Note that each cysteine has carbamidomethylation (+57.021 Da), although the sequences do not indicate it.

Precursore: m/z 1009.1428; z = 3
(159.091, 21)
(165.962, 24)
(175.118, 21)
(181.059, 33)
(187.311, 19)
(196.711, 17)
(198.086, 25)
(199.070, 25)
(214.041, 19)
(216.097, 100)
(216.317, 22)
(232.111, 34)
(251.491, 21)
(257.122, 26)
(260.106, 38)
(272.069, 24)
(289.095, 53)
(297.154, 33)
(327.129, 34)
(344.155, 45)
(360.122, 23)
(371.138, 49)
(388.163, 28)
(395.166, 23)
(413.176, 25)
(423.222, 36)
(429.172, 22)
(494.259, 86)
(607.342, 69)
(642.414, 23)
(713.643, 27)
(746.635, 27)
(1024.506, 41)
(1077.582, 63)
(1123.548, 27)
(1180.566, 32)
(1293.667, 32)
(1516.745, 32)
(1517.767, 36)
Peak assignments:
y3 +FEK	423.222
y4 +A	494.259
y5 +I	607.342
y9	1077.582
y13	1516.745
y18^2+	1024.506
b2 +SQ	216.097
b3 +Q	344.155
b2-18	198.086
b2-17	199.070
b3-17	327.129
internal-CV-28	232.111
internal-QQ	257.122
internal-CV	260.106
internal-QC	289.095
internal-QCV	388.163
Call: SQQCVIFDM(ox)DGVISHTNPHHVIAFEK
Conf.: 0.90
Chemical formula: C132H201N37O41S2 | Precursor mass error: -5.2 ppm | Matched intensity: 55% | Backbone bonds with an ion: 8 of 25 | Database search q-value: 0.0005 | From protein: HAD-superfamily hydrolase, subfamily IA, variant 3 (Fjoh_1356, A5FK74) | Position in protein: 2-27 | Protein's organism: Flavobacterium johnsoniae | Residues whose order the peaks leave open: S1-Q2, C4-D8, M9-I13, S14-N17, P18-V21, F24-K26

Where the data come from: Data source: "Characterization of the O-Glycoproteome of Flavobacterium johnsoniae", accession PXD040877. Sample organism: Flavobacterium johnsoniae UW101. Recorded for this sample: strain: UW101; material: soluble fraction; extract: SDS-PAGE gel bands, trypsin digest. Enzyme: trypsin. Note that the instrument was Orbitrap Fusion Lumos.